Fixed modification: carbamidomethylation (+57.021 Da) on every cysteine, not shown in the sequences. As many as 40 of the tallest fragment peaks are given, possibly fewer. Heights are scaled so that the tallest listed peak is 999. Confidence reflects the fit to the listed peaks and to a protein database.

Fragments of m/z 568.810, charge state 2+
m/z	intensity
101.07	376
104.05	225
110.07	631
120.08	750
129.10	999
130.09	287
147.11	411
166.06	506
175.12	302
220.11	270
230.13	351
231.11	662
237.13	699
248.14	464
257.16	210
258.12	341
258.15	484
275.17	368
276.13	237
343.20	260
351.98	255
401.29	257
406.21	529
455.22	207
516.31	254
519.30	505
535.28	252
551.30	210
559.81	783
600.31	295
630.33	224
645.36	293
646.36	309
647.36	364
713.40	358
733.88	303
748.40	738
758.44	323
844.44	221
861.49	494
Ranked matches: {"QFLTQLMQK": "high, 99%"}
Molecular formula: C51H85N13O14S | Calculated monoisotopic mass: 1135.6060 Da | Matched intensity: 62% | Backbone bonds with an ion: 7 of 8
Peak labels:
mz,ion
101.07,a1
104.05,Imm-M
120.08,Imm-F
129.10,y1-H2O
130.09,y1-NH3
147.11,y1
248.14,a2
257.16,y2-H2O
258.12,b2-H2O
258.15,y2-NH3
275.17,y2
276.13,b2
343.20,int LTQ
406.21,y3
519.30,y4
559.81,parent-H2O(2+)
600.31,b5-H2O
630.33,y5-NH3
647.36,y5
713.40,b6-H2O
748.40,y6
844.44,b7-H2O
861.49,y7
Probable second peptide in the scan: VHFEESSKLEDLLR [z=3] - y1 175.12, b2 237.13, y3 401.29, y4 516.31, y5 645.36, y6 758.44

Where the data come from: Species of origin: Homo sapiens. Experimental condition: strain: U2OS; material: cells. The digestion used trypsin. Spectra were acquired on Q Exactive.